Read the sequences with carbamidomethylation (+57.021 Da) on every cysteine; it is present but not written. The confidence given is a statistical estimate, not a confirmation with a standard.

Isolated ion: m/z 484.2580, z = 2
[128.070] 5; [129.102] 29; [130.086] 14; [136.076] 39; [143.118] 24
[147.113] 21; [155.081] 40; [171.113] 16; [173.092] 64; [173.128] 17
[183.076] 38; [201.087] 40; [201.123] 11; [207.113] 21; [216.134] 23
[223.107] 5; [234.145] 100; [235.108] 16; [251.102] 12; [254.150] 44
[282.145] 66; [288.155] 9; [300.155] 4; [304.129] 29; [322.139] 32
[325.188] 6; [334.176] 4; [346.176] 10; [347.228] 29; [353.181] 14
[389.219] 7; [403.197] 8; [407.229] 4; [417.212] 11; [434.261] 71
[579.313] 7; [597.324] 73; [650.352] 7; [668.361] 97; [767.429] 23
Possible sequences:
1. EAVAYSISK (high)
Modified residues: none
Formula: C43H70N10O15
Mass error: -0.8 ppm
Intensity explained: 88%
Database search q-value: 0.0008
Identified fragments:
- y1-H2O, 129.102
- y1-NH3, 130.086
- Imm-Y, 136.076
- int(AV-CO), 143.118
- y1, 147.113
- int(AV), 171.113
- a2, 173.092
- int(SI-CO), 173.128
- b2-H2O, 183.076
- b2, 201.087
- int(SI), 201.123
- int(AY-CO), 207.113
- y2-H2O, 216.134
- int(YS-CO), 223.107
- y2, 234.145
- int(AY), 235.108
- int(YS), 251.102
- b3-H2O, 282.145
- int(SIS), 288.155
- b3, 300.155
- int(AYS-H2O), 304.129
- int(AYS), 322.139
- int(VAY), 334.176
- y3, 347.228
- b4-H2O, 353.181
- y4, 434.261
- y5-H2O, 579.313
- y5, 597.324
- y6-H2O, 650.352
- y6, 668.361
- y7, 767.429

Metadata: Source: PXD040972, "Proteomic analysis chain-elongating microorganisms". Sample details: organism: Clostridium kluyveri-dominated enrichment culture; material: cell pellet; medium: mineral medium. The protease here was trypsin. Tandem mass spectra were obtained on Q Exactive by means of HCD fragmentation.